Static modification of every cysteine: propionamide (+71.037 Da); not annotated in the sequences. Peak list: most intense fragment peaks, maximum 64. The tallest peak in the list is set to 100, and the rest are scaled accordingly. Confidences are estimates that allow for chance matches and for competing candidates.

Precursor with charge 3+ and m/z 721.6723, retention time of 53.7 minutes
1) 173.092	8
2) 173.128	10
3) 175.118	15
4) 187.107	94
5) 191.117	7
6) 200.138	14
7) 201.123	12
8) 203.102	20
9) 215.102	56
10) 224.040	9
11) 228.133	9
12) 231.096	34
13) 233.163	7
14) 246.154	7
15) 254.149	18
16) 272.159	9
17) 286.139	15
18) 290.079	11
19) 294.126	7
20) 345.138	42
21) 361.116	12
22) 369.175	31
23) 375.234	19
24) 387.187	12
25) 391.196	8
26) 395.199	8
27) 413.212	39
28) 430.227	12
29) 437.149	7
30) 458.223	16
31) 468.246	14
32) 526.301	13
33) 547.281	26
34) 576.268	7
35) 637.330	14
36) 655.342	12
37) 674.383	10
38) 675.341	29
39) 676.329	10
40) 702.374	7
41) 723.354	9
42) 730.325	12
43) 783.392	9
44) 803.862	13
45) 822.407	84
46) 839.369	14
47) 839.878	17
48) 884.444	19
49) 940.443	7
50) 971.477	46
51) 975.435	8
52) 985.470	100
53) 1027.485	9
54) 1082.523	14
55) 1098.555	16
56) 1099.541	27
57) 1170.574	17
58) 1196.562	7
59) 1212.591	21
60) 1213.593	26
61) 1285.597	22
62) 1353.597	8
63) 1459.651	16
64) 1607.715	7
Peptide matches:
  DVATVAFCDAQSTQEIHEK: 99%
PTMs: only the fixed ones | Monoisotopic mass: 2161.9950 Da | Precursor mass error: +0.0 ppm | Matched intensity: 51% | Backbone bonds with an ion: 15 of 18 | Protein match: C-terminal-binding protein 1 (CTBP1, Q13363) | Location: 47-65 | Precursor neutral mass: 2161.995 Da | Order not shown by the fragments: D1-V2, H17-K19
Annotated peaks:
int. AT	173.092
int. TV-CO	173.128
a2	187.107
int. TV	201.123
b2	215.102
int. VAT-H2O	254.149
int. VAT	272.159
b3	286.139
int. CD	290.079
int. CDA	361.116
b4-H2O	369.175
b4	387.187
y3-H2O	395.199
y3	413.212
int. FCD	437.149
b5-H2O	468.246
y4	526.301
y5-H2O	637.330
y5	655.342
y12++	730.325
y6	783.392
y13++	803.862
y14++	839.369
y14++ iso1	839.878
y7	884.444
y8	971.477
b9-H2O	975.435
y9-NH3	1082.523
y9	1099.541
y10	1170.574
y11	1285.597
y12	1459.651

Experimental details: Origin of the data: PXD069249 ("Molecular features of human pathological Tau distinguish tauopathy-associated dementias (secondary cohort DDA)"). This one is from Homo sapiens. The sample: material: brain tissue, Brodmann area 39; extract: sarkosyl-insoluble fraction; clinical group: Pick's disease. enzyme=trypsin. The instrument was Q Exactive HF, and the fragmentation method was HCD.